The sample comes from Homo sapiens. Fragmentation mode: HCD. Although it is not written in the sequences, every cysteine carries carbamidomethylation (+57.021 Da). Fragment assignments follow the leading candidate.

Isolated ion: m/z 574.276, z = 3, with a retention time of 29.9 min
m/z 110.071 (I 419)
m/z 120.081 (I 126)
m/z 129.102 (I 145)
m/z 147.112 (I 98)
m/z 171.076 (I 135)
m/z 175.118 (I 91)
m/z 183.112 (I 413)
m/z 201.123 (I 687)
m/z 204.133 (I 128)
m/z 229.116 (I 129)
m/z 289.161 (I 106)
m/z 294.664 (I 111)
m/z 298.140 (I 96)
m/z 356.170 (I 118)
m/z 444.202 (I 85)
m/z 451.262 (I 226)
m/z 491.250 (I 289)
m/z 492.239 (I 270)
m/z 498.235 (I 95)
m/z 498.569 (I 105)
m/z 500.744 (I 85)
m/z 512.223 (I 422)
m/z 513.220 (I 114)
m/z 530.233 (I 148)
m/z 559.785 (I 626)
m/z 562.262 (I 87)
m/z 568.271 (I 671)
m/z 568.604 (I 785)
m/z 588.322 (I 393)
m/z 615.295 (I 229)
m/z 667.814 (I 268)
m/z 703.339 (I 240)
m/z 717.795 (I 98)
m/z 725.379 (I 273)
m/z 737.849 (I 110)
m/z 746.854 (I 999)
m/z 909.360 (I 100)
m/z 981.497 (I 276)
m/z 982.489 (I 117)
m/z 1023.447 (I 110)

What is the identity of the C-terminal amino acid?
Arginine, written R.

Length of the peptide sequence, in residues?
A total of 15 residues.

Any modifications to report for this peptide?
No reportable modification.

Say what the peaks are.
175.12 y1 +R | 451.26 y3 +IY | 588.32 y4 +H | 294.66 y4(2+) | 725.38 y5 +H | 981.50 y8 +GAQ | 491.25 y8(2+) | 559.79 y9(2+) +H | 667.81 y11(2+) +SE | 703.34 y12(2+) +A | 746.85 y13(2+) +S | 498.24 y13(3+) | 229.12 b2 +EV | 615.30 y10-18(2+) | 737.85 y13-18(2+) | 298.14 b3-18 | 201.12 a2 | 568.27 prec-18(3+) | 568.60 prec-17(3+) | 110.07 immonium H | 498.57 y13(3+) iso1

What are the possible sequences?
{"EVSASEHGAQHHIYR": "confident, 99%"}